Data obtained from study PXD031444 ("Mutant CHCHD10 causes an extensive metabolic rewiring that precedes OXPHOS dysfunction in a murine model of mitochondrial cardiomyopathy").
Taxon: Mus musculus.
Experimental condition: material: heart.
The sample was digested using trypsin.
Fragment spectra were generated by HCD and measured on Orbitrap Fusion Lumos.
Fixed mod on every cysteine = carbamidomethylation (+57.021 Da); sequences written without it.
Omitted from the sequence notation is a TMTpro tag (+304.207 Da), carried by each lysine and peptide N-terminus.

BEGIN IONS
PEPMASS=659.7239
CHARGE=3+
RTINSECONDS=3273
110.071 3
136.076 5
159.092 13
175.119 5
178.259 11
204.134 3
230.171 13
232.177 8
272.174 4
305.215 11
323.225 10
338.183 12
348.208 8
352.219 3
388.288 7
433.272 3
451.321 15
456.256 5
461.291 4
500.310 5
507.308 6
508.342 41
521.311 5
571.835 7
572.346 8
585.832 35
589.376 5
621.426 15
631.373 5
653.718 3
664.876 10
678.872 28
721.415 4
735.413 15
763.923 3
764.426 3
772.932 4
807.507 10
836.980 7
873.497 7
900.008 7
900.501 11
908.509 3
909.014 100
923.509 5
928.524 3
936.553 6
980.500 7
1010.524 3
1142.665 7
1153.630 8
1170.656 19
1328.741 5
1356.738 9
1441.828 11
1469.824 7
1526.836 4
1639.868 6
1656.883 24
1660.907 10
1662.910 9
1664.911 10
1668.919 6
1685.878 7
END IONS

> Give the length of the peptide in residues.
The peptide is 12 residues long.

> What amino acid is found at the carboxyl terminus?
Lysine (K).

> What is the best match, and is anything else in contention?
QRPGQGLEWIGK
Certainty: very strong, 99%
Other contenders: none found

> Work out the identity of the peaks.
508.34 [y2+], 585.83 [b8++], 678.87 [b9++], 1170.66 [b8+], 735.41 [b10++], 451.32 [y1+], 621.43 [y3+], 159.09 [imm. W], 305.22 [intact tag], 1441.83 [a10+], 807.51 [y4+], 1356.74 [b9+], 1153.63 [b8-NH3+], 572.35 [b2-NH3+], 1469.82 [b10+], 1142.67 [a8+], 936.55 [y5+], 589.38 [b2+], 521.31 [b7++], 1328.74 [a9+], 456.26 [b6-NH3++], 1526.84 [b11+], 653.72 [precursor-H2O+++], 764.43 [b11++ 13C], 433.27 [b1+], 763.92 [b11++], 928.52 [b6+]

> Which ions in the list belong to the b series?
b1, b2, b6, b7, b8, b9, b10 and b11.

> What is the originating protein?
Ig-like domain-containing protein (Q9D8L4), residues 58 to 69; the same sequence is also encoded elsewhere (other genes: 1).

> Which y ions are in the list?
y1, y2, y3, y4 and y5.

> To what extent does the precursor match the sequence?
By calculation the m/z is 659.7224, which means an error of +2.3 ppm.